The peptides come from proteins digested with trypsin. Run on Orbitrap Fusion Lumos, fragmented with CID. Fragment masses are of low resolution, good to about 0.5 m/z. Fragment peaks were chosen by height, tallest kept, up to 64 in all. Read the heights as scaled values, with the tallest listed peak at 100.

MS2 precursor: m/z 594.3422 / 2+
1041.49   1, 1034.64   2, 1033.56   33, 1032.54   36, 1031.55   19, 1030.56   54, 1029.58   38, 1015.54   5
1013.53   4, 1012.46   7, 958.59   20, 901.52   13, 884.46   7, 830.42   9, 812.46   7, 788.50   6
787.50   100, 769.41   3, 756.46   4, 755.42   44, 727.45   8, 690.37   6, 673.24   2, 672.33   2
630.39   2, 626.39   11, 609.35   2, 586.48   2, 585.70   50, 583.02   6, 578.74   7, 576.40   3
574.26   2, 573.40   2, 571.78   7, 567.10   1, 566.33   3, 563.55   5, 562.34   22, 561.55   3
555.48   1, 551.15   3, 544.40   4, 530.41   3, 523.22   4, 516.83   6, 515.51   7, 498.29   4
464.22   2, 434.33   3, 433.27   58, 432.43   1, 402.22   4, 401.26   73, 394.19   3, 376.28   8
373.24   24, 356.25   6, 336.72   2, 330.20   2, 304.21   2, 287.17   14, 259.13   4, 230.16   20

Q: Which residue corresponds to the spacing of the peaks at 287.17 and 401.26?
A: The distance between the peaks is 114.09, which fits the residue mass of asparagine (N), 114.04.

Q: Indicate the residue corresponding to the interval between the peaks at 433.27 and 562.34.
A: Difference 129.07, in line with glutamate (E) (residue mass 129.04).

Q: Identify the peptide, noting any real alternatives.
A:
  (tmt)-GNPQEGK(tmt) (confidence 99%)

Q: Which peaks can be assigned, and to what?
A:
ion	m/z
y1	376.28
y2	433.27
y3	562.34
y4	690.37
y5	787.50
y6	901.52
b1	287.17
b2	401.26
b3	498.29
b4	626.39
b5	755.42
b6	812.46
y3-H2O	544.40
y5-H2O	769.41
y6-NH3	884.46
b4-NH3	609.35
a1	259.13
a2	373.24
a5	727.45
p-H2O²⁺	585.70
b2 13C	402.22
y2 13C	434.33
b5 13C	756.46
y5 13C	788.50

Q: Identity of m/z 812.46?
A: The peak at m/z 812.46 is b6: the first 6 residues (GNPQEG), charge 1+.

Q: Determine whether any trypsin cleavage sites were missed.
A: None were missed.

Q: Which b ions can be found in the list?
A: b1, b2, b3, b4, b5 and b6.